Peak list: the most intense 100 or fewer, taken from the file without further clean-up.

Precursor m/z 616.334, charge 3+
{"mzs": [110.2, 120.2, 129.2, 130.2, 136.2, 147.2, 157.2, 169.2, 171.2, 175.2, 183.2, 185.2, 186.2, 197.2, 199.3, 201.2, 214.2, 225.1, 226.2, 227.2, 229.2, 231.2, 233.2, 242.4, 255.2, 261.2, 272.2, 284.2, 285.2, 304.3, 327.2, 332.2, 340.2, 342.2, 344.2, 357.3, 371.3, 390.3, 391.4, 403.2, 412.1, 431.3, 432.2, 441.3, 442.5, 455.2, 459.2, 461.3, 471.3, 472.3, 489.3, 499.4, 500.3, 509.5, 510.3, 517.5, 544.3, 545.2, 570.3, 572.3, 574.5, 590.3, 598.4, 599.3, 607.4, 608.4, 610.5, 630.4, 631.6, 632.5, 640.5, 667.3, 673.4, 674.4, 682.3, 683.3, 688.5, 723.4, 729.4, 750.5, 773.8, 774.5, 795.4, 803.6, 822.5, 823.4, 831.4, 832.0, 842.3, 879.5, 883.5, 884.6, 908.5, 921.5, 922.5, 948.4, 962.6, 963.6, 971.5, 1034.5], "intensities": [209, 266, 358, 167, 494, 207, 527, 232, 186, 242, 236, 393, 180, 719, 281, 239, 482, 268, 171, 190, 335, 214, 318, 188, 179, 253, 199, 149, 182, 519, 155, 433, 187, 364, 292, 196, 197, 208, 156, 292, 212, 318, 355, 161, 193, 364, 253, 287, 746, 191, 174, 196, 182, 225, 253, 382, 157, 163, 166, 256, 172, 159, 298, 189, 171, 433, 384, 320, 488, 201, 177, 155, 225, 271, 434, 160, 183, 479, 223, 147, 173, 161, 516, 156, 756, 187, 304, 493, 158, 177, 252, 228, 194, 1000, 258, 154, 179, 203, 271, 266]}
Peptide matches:
1. QLDDLDLIVVDHPQVK (0.99)
Monoisotopic mass: 1845.9836 Da
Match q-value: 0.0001
Precursor neutral mass: 1845.980 Da
Residues the ladder does not order: Q1-L2, L5-D6, P13-V15
Identified fragments: y8 (921.5) | y7 (822.5) | y4 (471.3) | b7-H2O (795.4) | a2 (214.2) | y6 (723.4) | b6-H2O (682.3) | y5 (608.4) | precursor-H2O^3+ (610.5) | b4-NH3 or b8-H2O^2+ (455.2) | y8^2+ (461.3) | b2-NH3 (225.1) | y9 (1034.5) | y8 iso1 (922.5) | imm. H (110.2) | y1 (147.2) | b8-H2O (908.5) | y4 iso1 (472.3) | y7 iso1 (823.4) | y12^2+ (688.5) | y10^2+ (574.5) | y5-H2O (590.3) | y14^2+ (803.6)

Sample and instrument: Protease used: trypsin. These spectra were measured on Orbitrap Fusion Lumos. Fragment m/z values are accurate only to about 0.5.